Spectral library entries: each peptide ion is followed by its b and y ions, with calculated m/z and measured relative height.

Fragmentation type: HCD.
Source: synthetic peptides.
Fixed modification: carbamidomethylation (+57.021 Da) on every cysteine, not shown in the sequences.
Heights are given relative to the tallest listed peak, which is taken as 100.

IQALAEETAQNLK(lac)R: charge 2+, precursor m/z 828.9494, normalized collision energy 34
(1231.628 100) <y10>
(313.187 86) <b3>
(1415.749 75) <y12>
(242.150 71) <b2>
(1160.591 67) <y9>
(1344.712 45) <y11>
(1031.548 43) <y8>
(902.505 42) <y7>
(175.119 34) <y1>
(801.458 26) <y6>
(730.421 15) <y5>
(602.362 15) <y4>
(375.235 10) <y2>
(488.319 8) <y3>
(497.308 3) <b5>
(426.271 3) <b4>
(1055.537 3) <b10>

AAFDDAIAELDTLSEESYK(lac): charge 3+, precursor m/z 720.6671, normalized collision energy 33
(814.346 100) <y6>
(927.431 32) <y7>
(1143.505 31) <y9>
(1028.478 25) <y8>
(591.241 21) <b6>
(598.272 20) <y4>
(704.325 19) <b7>
(727.314 18) <y5>
(143.081 13) <b2>
(520.204 13) <b5>
(110.071 13) <y1^2>
(775.362 11) <b8>
(1456.669 9) <y12>
(904.405 8) <b9>
(405.177 7) <b4>
(1385.632 6) <y11>
(1256.589 6) <y10>

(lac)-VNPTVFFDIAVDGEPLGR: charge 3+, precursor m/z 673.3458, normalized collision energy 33
(743.368 100) <y7>
(628.341 74) <y6>
(442.277 73) <y4>
(913.474 64) <y9>
(842.437 60) <y8>
(175.119 29) <y1>
(992.472 18) <b8>
(571.320 9) <y5>
(1026.558 8) <y10>
(221.642 8) <y4^2>
(232.140 6) <y2>
(286.140 5) <b2>
(1176.594 5) <b10>

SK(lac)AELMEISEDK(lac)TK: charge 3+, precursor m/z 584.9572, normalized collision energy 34
(779.378 100) <y6>
(147.113 32) <y1>
(692.346 31) <y5>
(288.155 24) <b2>
(563.304 22) <y4>
(892.462 21) <y7>
(488.235 19) <b4>
(601.319 18) <b5>
(448.277 13) <y3>
(359.193 11) <b3>
(1021.505 10) <y8>
(861.402 10) <b7>
(732.360 9) <b6>
(431.205 8) <b7^2>
(248.160 7) <y2>
(390.193 5) <y6^2>

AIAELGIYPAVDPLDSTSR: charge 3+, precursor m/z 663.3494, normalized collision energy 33
(775.394 100) <y7>
(565.258 34) <y5>
(890.421 30) <y8>
(450.231 27) <y4>
(388.201 24) <y7^2>
(1157.580 23) <y11>
(678.342 18) <y6>
(185.128 16) <b2>
(555.314 16) <b6>
(989.490 14) <y9>
(668.398 11) <b7>
(1060.527 9) <y10>
(385.208 9) <b4>
(579.293 9) <y11^2>
(831.461 8) <b8>
(256.166 6) <b3>
(175.119 6) <y1>
(1320.643 4) <y12>
(660.825 4) <y12^2>
(363.199 2) <y3>
(445.714 2) <y8^2>
(498.292 2) <b5>
(262.151 2) <y2>
(999.551 1) <b10>
(1490.749 1) <y14>

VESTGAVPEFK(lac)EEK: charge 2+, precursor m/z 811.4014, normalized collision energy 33
(978.478 100) <y7>
(229.118 17) <b2>
(1077.546 16) <y8>
(752.383 12) <y5>
(1205.605 12) <y10>
(1393.685 8) <y12>
(605.314 7) <y4>
(1148.583 5) <y9>
(545.257 5) <b6>
(1306.652 5) <y11>
(316.150 4) <b3>
(276.155 3) <y2>
(489.743 3) <y7^2>
(147.113 2) <y1>
(881.425 2) <y6>
(405.198 2) <y3>
(539.277 1) <y8^2>
(644.325 1) <b7>

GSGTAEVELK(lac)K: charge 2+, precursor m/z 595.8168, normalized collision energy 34
(817.467 100) <y6>
(888.504 100) <y7>
(688.424 95) <y5>
(347.229 85) <y2>
(589.356 69) <y4>
(460.313 52) <y3>
(147.113 27) <y1>
(1046.573 22) <y9>
(145.061 22) <b2>
(303.130 16) <b4>
(989.551 12) <y8>
(374.167 5) <b5>
(202.082 4) <b3>
(503.210 3) <b6>
(731.321 2) <b8>
(444.755 2) <y7^2>
(602.278 2) <b7>
(344.716 1) <y5^2>
(495.279 1) <y8^2>
(567.306 1) <y10^2>

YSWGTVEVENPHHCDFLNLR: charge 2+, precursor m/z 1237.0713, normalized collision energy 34
(1308.627 100) <y10>
(662.398 94) <y5>
(1074.515 75) <y8>
(937.456 50) <y7>
(175.119 49) <y1>
(1422.670 44) <y11>
(1551.712 35) <y12>
(1211.574 25) <y9>
(402.246 24) <y3>
(777.425 21) <y6>
(1650.781 17) <y13>
(1779.823 16) <y14>
(654.817 16) <y10^2>
(515.330 15) <y4>
(288.203 12) <y2>
(825.894 10) <y13^2>
(939.949 8) <y15^2>
(1051.473 8) <b9>
(890.415 7) <y14^2>
(251.103 7) <b2>

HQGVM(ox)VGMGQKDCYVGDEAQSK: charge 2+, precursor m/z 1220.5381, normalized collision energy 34
(266.125 100) <b2>
(734.332 72) <y7>
(234.145 43) <y2>
(562.283 37) <y5>
(422.215 31) <b4>
(433.241 30) <y4>
(833.400 29) <y8>
(147.113 13) <y1>

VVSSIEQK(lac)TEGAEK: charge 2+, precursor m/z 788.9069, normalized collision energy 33
(199.144 100) <b2>
(634.304 50) <y6>
(404.214 47) <y4>
(1091.521 35) <y9>
(533.257 28) <y5>
(834.420 26) <y7>
(147.113 19) <y1>
(286.176 17) <b3>
(962.479 17) <y8>
(276.155 14) <y2>
(347.193 11) <y3>
(1378.670 9) <y12>
(373.208 8) <b4>
(1204.606 6) <y10>
(1291.638 4) <y11>
(486.292 3) <b5>
(743.393 2) <b7>

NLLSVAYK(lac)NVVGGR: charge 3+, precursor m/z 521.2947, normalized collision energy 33
(388.230 100) <y4>
(601.342 80) <y6>
(289.162 51) <y3>
(228.134 33) <b2>
(487.299 30) <y5>
(801.458 28) <y7>
(1035.558 25) <y9>
(964.521 24) <y8>
(341.218 23) <b3>
(175.119 9) <y1>
(598.356 6) <b6>
(428.250 5) <b4>
(232.140 4) <y2>
(482.764 4) <y8^2>
(401.233 4) <y7^2>
(1134.627 3) <y10>
(761.419 2) <b7>
(527.319 2) <b5>
(1221.659 2) <y11>
(961.535 1) <b8>
(1075.578 1) <b9>
(518.283 1) <y9^2>
(481.271 1) <b8^2>
(194.619 1) <y4^2>
(244.153 1) <y5^2>

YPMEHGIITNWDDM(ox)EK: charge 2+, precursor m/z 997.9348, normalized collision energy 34
(261.123 100) <b2>
(423.191 64) <y3>
(147.113 59) <y1>
(276.155 48) <y2>
(538.218 46) <y4>
(653.245 27) <y5>

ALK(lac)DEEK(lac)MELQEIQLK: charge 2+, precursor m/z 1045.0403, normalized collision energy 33
(1131.608 100) <y9>
(385.245 91) <b3>
(501.340 76) <y4>
(1000.567 73) <y8>
(630.382 64) <y5>
(758.441 62) <y6>
(1460.766 61) <y11>
(871.525 57) <y7>
(147.113 56) <y1>
(388.255 53) <y3>
(260.197 48) <y2>
(1704.836 42) <y13>
(1331.724 39) <y10>
(185.128 31) <b2>
(500.271 21) <b4>
(758.357 20) <b6>
(629.314 19) <b5>